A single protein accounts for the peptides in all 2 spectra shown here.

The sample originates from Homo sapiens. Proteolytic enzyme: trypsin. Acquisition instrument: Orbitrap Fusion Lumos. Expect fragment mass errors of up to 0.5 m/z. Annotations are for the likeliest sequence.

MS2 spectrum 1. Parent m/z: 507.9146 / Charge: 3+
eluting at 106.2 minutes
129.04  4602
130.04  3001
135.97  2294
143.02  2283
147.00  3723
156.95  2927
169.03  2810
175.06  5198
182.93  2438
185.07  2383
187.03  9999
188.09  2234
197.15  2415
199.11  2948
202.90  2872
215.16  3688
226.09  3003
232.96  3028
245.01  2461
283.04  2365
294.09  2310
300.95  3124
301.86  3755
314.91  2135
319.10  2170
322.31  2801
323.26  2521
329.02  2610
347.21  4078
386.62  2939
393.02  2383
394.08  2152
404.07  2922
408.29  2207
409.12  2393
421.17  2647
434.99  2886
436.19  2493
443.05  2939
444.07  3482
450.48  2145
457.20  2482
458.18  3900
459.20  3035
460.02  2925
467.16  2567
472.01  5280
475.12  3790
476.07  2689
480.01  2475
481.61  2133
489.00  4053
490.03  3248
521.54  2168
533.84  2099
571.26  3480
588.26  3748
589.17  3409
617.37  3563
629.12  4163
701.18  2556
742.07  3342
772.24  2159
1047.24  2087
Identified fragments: y1 (147.00), y3 (347.21), y5 (588.26), y6 (701.18), b2 (215.16), y1-H2O (129.04), a2 (187.03), y4-H2O or b4-H2O (457.20), y4 or b4 (475.12), b10 or y10 (1047.24)
Best hit: DVMEGSAMLIQEAK 99%

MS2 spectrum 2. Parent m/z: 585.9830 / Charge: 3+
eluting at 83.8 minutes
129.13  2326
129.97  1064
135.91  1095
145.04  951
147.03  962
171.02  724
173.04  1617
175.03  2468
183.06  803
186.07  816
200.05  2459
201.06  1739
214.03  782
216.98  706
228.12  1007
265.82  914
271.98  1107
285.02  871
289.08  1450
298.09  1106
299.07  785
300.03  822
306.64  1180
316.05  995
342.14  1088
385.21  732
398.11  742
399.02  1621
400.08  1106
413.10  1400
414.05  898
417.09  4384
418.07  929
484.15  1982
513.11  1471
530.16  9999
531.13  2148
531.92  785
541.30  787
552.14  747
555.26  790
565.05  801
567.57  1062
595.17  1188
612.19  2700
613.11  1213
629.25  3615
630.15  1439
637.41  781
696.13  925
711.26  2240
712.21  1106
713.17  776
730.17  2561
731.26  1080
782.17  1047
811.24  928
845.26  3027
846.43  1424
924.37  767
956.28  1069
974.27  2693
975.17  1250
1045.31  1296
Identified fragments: y1 (175.03), y2 (289.08), y2++ (145.04), y3 (417.09), y4 (530.16), y5 (629.25), y6 (730.17), y7 (845.26), y8 (974.27), y9 (1045.31), b2 (200.05), b4 (413.10), b5 (484.15), b6 (612.19), b6++ (306.64), b7 (711.26), y2-NH3 (271.98), y4-NH3 (513.11), b6-NH3 (595.17), b11-H2O++ (555.26), a4 (385.21), b8 or b15-H2O++ (782.17), y3 isotope (418.07), y4 isotope (531.13), b6 isotope (613.11), y5 isotope (630.15), b7 isotope (712.21), y6 isotope (731.26), y7 isotope (846.43), y8 isotope (975.17)
Best hit: AKNVAQVAEDTVLQNR 99%

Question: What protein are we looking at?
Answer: Talin-2 (TLN2, Q9Y4G6).